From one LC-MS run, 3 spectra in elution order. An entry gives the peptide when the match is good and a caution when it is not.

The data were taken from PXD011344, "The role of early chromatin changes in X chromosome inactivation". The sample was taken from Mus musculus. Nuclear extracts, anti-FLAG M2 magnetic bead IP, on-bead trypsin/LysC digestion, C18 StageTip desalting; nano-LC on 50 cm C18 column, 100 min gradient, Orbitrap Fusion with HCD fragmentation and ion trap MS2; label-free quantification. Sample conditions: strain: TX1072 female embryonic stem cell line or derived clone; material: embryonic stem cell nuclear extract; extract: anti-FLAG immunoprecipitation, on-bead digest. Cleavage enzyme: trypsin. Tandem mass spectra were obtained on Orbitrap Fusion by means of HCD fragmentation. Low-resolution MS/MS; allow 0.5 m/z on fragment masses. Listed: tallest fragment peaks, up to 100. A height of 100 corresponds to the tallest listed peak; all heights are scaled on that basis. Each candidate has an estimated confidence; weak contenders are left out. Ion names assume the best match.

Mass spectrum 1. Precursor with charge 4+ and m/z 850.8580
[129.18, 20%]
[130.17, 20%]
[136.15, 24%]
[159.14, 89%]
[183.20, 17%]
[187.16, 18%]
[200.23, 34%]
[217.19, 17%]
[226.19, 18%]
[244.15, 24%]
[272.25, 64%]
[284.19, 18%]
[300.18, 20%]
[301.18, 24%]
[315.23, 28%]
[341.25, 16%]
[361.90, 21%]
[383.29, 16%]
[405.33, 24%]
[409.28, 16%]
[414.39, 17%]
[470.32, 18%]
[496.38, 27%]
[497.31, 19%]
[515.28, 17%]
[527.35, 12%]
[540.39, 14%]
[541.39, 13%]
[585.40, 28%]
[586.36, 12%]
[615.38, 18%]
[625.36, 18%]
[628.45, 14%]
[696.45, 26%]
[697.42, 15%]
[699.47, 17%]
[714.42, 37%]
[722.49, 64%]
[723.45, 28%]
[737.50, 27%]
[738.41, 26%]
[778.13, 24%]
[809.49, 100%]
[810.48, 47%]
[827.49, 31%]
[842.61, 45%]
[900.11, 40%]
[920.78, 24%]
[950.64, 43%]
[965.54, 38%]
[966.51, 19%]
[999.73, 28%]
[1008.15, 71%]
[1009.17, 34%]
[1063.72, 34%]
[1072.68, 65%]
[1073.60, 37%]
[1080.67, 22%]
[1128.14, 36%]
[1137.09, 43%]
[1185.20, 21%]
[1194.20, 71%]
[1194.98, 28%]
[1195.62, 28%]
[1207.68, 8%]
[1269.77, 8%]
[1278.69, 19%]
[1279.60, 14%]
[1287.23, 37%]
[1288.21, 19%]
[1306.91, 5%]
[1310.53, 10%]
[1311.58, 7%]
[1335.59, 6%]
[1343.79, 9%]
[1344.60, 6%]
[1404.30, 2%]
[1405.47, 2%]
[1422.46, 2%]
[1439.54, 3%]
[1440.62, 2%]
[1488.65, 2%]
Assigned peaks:
- y(2), 272.25
- y(3), 409.28
- y(4), 496.38
- y(5), 625.36
- y(6), 722.49
- y(6)++, 361.90
- y(7), 809.49
- y(7)++, 405.33
- y(9), 965.54
- y(10), 1080.67
- y(11), 1195.62
- y(12), 1310.53
- y(13), 1439.54
- y(14)++, 778.13
- y(15)++, 842.61
- y(16)++, 900.11
- y(17)++, 950.64
- y(18)++, 1008.15
- y(19)++, 1072.68
- y(20)++, 1137.09
- y(21)++, 1194.20
- y(22)++, 1287.23
- y(23)++, 1343.79
- b(2), 200.23
- b(3), 315.23
- b(5)++, 244.15
- b(7), 615.38
- b(8), 714.42
- b(9), 827.49
- y(21)-H2O++, 1185.20
- b(2)-NH3, 183.20
- b(5)-NH3, 470.32
- b(6)-H2O, 540.39
- b(8)-H2O, 696.45
- imm W, 159.14
- y(6) iso1, 723.45
- y(7) iso1, 810.48
- y(9) iso1, 966.51
- y(12) iso1, 1311.58
- y(13) iso1, 1440.62
Putative peptide: AQDATAGVLWNEEDTDEDEDDDGVSPESHPR via the M+1 peak - firm, 98%
Intensity explained: 64%

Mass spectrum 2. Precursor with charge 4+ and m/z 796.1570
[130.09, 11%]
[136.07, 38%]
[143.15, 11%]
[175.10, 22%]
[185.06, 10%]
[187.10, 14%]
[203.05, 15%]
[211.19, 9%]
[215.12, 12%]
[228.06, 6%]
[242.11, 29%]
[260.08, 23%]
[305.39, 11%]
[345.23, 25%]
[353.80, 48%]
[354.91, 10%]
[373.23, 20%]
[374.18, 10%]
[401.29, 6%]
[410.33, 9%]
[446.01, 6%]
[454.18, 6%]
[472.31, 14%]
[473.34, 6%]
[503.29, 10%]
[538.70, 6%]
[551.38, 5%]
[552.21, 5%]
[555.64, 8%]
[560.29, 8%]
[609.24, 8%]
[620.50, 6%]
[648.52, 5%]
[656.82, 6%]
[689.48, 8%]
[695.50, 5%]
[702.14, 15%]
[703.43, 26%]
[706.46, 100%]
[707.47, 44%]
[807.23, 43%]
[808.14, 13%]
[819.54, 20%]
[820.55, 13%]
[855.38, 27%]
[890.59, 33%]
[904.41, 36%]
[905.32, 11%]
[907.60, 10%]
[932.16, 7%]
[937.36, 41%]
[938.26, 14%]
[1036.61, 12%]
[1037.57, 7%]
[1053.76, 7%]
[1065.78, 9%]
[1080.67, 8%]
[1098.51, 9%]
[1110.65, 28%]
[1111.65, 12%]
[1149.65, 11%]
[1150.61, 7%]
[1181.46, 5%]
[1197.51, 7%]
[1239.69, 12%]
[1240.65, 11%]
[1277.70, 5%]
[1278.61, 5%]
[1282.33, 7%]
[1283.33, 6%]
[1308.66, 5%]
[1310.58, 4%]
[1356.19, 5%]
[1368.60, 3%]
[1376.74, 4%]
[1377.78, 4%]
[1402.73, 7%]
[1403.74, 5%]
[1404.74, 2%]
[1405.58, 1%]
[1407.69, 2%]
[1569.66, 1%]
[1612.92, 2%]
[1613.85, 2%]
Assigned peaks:
- y(1), 175.10
- y(3), 401.29
- y(5)++, 305.39
- y(6), 706.46
- y(6)++, 353.80
- y(7), 819.54
- y(7)++, 410.33
- y(8), 890.59
- y(8)++, 446.01
- y(9), 1053.76
- y(10), 1110.65
- y(11), 1239.69
- y(11)++, 620.50
- y(12), 1402.73
- y(12)++, 702.14
- y(14), 1612.92
- y(14)++, 807.23
- y(24)++, 1282.33
- y(24)+++, 855.38
- y(26)+++, 937.36
- b(2), 203.05
- b(3), 260.08
- b(4), 373.23
- b(4)++, 187.10
- b(16), 1569.66
- y(6)-NH3, 689.48
- b(2)-H2O, 185.06
- b(3)-H2O, 242.11
- a(4), 345.23
- y(4) or b(5), 472.31
- y(25)+++ or b(26)+++, 904.41
- b(20)++ or y(9)-NH3, 1036.61
- imm Y, 136.07
- y(6) iso1, 707.47
- y(7) iso1, 820.55
- y(10) iso1, 1111.65
- y(11) iso1, 1240.65
- y(12) iso1, 1403.74
- y(14) iso1, 1613.85
Putative peptide: TTGIVM[+15.9949]DSGD[-18.0106]GVTHTVPIYEGYALPHAILR - speculative, 20%; TTGIVM[+15.9949]DSGDGVT[-18.0106]HTVPIYEGYALPHAILR - speculative, 20%; TTGIVM[+15.9949]DSGDGVTHT[-18.0106]VPIYEGYALPHAILR - speculative, 20%; TTGIVM[+15.9949]D[-18.0106]SGDGVTHTVPIYEGYALPHAILR - speculative, 15%
The peaks do not settle the modification site.

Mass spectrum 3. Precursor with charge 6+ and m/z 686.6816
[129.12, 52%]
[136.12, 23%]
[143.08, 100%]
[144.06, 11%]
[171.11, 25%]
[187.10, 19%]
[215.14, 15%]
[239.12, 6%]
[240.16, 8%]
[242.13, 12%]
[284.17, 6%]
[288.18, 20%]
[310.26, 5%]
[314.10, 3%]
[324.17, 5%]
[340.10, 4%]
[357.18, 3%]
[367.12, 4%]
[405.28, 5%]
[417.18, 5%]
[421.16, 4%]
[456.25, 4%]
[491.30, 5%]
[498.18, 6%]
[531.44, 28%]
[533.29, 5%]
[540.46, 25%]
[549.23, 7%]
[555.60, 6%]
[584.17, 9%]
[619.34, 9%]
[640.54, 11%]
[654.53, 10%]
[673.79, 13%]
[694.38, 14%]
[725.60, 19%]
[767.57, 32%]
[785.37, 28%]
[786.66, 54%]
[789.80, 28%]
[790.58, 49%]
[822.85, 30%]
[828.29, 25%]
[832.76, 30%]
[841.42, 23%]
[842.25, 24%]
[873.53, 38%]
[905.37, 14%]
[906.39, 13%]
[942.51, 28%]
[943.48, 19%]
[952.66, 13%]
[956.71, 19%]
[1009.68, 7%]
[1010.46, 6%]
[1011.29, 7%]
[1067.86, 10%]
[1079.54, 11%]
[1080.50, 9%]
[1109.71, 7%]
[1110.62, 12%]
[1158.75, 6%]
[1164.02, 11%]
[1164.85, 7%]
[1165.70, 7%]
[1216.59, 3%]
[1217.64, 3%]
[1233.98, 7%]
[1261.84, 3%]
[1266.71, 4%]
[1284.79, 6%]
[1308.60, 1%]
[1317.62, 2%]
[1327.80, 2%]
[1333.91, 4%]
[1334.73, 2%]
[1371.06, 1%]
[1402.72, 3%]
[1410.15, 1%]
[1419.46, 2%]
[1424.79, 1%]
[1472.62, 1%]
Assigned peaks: none made
Putative peptide: unknown